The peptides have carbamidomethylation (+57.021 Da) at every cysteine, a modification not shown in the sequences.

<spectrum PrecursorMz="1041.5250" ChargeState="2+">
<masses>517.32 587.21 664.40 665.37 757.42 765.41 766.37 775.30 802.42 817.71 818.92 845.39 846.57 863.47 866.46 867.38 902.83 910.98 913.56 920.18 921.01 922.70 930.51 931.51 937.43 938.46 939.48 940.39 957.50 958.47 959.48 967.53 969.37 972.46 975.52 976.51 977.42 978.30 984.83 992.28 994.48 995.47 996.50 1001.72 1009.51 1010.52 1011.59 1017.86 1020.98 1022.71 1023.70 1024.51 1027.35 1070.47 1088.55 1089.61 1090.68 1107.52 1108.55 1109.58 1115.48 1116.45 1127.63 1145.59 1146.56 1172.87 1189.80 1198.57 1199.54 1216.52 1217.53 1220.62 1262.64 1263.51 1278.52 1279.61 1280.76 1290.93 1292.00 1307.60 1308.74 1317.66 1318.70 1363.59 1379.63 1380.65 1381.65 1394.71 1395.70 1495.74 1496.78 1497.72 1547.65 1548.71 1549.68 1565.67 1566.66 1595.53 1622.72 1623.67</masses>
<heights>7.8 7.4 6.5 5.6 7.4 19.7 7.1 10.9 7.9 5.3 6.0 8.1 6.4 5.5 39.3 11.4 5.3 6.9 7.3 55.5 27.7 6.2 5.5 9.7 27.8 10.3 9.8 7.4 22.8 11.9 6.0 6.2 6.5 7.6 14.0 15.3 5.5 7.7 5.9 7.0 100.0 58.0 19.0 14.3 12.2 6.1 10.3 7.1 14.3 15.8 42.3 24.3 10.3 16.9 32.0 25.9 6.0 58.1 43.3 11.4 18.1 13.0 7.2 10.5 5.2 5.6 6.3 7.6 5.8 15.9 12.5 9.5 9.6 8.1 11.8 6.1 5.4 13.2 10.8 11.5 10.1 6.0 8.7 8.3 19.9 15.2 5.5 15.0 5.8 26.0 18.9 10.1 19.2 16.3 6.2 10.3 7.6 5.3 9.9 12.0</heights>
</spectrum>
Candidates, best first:
- DQPFVTSSIIGATTM[Oxidation]EQLK: very strong, 99%
Monoisotopic mass: 2081.0351 Da
Precursor error: +0.2 ppm
Intensity explained: 57%
Bond coverage: 12 of 18
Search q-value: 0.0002
Protein: NADP-dependent oxidoreductase domain-containing protein (KP509_02G041100, A0A8T2V911)
Organism: Ceratopteris richardii
Observed mass: 2081.035 Da
Peak labels: 517.32 is y4, 664.40 is y5, 765.41 is y6, 866.46 is y7, 937.43 is y8, 994.48 is y9, 1107.52 is y10, 1220.62 is y11, 1307.60 is y12, 1394.71 is y13, 1495.74 is y14, 920.18 is y17++, 587.21 is b5, 775.30 is b7, 975.52 is b9, 1088.55 is b10, 1145.59 is b11, 1216.52 is b12, 1317.66 is b13, 1565.67 is b15, 976.51 is y9-H2O, 757.42 is b7-H2O, 845.39 is b8-NH3, 957.50 is b9-H2O, 1070.47 is b10-H2O, 1127.63 is b11-H2O, 1198.57 is b12-H2O, 1547.65 is b15-H2O, 766.37 is y6 13C, 867.38 is y7 13C, 938.46 is y8 13C, 995.47 is y9 13C, 1089.61 is b10 13C, 1108.55 is y10 13C, 1146.56 is b11 13C, 1217.53 is b12 13C, 1308.74 is y12 13C, 1395.70 is y13 13C, 1496.78 is y14 13C, 1566.66 is b15 13C

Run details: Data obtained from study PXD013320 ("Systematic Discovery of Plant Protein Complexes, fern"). Sample species: Ceratopteris richardii. Sample details: run type: fraction series; material: frond extract; extract: native extract, size exclusion chromatography. The digestion used trypsin. The mass spectrometer was Orbitrap Fusion. Fragment tolerance: 0.5 m/z.